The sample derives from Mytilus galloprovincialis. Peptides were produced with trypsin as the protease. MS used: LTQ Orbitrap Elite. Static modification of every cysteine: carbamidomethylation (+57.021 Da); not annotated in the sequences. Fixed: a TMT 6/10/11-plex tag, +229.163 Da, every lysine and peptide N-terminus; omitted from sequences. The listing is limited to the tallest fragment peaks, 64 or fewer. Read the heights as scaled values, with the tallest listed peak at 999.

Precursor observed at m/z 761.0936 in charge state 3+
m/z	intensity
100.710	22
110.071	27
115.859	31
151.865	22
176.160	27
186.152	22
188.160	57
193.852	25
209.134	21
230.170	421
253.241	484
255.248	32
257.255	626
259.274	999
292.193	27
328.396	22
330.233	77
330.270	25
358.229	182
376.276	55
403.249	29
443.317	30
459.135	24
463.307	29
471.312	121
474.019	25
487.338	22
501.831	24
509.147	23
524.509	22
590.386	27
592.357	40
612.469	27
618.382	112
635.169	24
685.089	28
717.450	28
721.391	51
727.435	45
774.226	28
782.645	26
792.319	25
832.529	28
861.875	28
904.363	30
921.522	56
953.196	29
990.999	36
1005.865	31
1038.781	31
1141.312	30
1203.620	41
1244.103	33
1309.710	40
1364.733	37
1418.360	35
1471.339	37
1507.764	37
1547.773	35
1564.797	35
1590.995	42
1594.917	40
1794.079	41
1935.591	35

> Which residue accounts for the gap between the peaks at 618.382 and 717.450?
The spacing comes out at 99.068. That corresponds to valine (V), residue mass 99.068.

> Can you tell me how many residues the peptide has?
The peptide has 13 residues.

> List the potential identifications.
QLFVQQDDKEESK
How sure: 99%

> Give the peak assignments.
376.276 [y1 +K] | 463.307 [y2 +S] | 592.357 [y3 +E] | 721.391 [y4 +E] | 358.229 [b1 +Q] | 471.312 [b2 +L] | 618.382 [b3 +F] | 717.450 [b4 +V] | 1203.620 [b8] | 330.233 [a1] | 443.317 [a2] | 590.386 [a3] | 230.170 [cleaved tag]

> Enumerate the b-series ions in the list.
b1, b2, b3, b4 and b8.

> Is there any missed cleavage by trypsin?
1 skipped, after K9.

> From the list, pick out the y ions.
y1, y2, y3 and y4.